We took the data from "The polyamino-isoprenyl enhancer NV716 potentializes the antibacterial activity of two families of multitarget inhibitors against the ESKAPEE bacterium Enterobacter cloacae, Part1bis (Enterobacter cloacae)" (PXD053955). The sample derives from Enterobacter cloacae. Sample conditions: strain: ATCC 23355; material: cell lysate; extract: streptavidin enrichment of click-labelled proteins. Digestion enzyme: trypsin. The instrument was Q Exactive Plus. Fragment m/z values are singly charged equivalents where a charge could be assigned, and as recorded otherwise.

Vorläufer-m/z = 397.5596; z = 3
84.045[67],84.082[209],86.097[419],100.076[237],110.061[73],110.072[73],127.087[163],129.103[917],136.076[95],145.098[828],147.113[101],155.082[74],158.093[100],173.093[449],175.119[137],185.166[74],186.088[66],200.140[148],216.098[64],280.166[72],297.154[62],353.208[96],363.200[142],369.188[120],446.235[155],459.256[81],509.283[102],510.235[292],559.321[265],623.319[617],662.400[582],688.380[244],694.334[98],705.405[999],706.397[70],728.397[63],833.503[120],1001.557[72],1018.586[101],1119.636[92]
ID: ATNAKPVYK(+43.01)R (0.90)
Mods: carbamylation on K9; Mass error: +0.2 ppm; Matched intensity: 46%; Cleavages seen: 6 of 9; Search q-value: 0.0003; Protein match: Uridylate kinase (pyrH, A0ABD0BVX8); Location: 2-11; Organism: Enterobacter cloacae; Observed mass: 1189.657 Da; Residues the ladder does not order: N3-A4, P6-V7, Y8-K9
Annotated peaks: 84.082: K-NH3 immonium | 136.076: Y immonium | 145.098: a2 | 155.082: b2-H2O | 158.093: y1-NH3 | 173.093: b2 | 175.119: y1 | 186.088: int. NA | 200.140: int. AK | 216.098: int. TN | 353.208: y5^2 | 509.283: y3 | 688.380: y5-NH3 | 705.405: y5 | 833.503: y6 | 1001.557: y8-NH3 | 1018.586: y8 | 1119.636: y9